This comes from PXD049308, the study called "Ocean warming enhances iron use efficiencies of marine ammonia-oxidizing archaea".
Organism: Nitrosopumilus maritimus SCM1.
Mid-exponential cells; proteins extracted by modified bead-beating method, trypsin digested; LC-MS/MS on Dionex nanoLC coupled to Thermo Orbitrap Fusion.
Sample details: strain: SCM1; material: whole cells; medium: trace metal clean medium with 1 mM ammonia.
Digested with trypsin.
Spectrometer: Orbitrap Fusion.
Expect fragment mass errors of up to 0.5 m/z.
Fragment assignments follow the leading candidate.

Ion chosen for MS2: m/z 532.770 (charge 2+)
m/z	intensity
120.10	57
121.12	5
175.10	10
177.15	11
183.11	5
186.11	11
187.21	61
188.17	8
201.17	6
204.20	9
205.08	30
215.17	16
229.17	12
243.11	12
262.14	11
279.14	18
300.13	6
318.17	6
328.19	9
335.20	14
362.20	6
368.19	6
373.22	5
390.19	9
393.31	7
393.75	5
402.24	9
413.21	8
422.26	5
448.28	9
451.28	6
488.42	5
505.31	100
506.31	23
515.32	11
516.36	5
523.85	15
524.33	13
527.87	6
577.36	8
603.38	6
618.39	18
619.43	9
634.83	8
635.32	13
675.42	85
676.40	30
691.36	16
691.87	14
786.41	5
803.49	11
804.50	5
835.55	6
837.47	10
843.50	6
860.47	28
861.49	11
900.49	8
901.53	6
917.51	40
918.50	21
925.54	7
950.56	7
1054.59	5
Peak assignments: 175.10 = y1 +R, 335.20 = y2 +C(cam), 448.28 = y3 +L, 505.31 = y4 +G, 618.39 = y5 +I, 675.42 = y6 +G, 803.49 = y7 +Q, 402.24 = y7++, 860.47 = y8 +G, 917.51 = y9 +G, 205.08 = b2 +FG, 262.14 = b3 +G, 390.19 = b4 +Q, 318.17 = y2-NH3, 488.42 = y4-NH3, 786.41 = y7-NH3, 843.50 = y8-NH3, 900.49 = y9-NH3, 187.21 = b2-H2O, 373.22 = b4-NH3, 177.15 = a2, 362.20 = a4, 523.85 = prec-H2O++, 506.31 = y4 isotope, 619.43 = y5 isotope, 676.40 = y6 isotope, 804.50 = y7 isotope, 861.49 = y8 isotope, 901.53 = y9-NH3 isotope, 918.50 = y9 isotope
Matches:
1. FGGQGIGLC(cam)R | 99%
PTMs: carbamidomethylation on C9
Formula: C45H73N15O13S
Share of listed intensity explained: 64%
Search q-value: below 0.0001
Protein match: pyruvate, phosphate dikinase (Nmar_0951, A9A2D6)
Location: 555-564
Taxon: Nitrosopumilus maritimus